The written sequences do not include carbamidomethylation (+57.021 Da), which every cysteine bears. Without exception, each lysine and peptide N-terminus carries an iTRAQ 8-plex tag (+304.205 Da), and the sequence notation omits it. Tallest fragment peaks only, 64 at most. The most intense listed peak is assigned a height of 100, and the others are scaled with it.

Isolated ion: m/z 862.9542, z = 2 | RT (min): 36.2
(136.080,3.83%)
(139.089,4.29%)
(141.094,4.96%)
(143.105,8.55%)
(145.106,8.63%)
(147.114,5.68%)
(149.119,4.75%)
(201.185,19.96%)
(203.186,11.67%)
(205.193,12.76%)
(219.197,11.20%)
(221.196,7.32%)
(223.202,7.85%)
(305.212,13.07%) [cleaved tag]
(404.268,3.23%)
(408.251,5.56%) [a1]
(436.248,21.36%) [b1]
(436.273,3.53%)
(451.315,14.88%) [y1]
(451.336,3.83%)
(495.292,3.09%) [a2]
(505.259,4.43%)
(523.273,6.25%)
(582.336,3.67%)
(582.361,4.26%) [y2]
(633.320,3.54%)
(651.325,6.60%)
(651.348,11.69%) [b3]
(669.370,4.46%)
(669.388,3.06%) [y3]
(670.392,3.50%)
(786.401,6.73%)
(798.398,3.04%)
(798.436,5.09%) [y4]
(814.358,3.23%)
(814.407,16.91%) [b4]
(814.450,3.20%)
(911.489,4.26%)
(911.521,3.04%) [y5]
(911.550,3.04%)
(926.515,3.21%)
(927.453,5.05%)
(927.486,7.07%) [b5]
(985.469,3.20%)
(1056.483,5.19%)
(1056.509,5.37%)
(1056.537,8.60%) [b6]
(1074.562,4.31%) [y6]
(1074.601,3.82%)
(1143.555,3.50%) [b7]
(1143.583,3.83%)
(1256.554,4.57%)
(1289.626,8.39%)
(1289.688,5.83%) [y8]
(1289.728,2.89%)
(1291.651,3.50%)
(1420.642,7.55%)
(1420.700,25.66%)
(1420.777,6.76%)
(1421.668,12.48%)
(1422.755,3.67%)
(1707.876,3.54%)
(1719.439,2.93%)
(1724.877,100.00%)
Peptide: MSQYLESMK (confidence 0.99)
Modifications: only the fixed ones | Explained intensity: 25% | Bonds covered: 7 of 8 | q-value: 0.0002 | Measured neutral mass: 1723.894 Da

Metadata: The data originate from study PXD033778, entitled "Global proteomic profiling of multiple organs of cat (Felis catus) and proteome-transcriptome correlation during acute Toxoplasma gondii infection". The sample was obtained from Felis catus. Sample conditions: time: 7 days post-infection. The digestion used trypsin. Data were collected on TripleTOF 5600.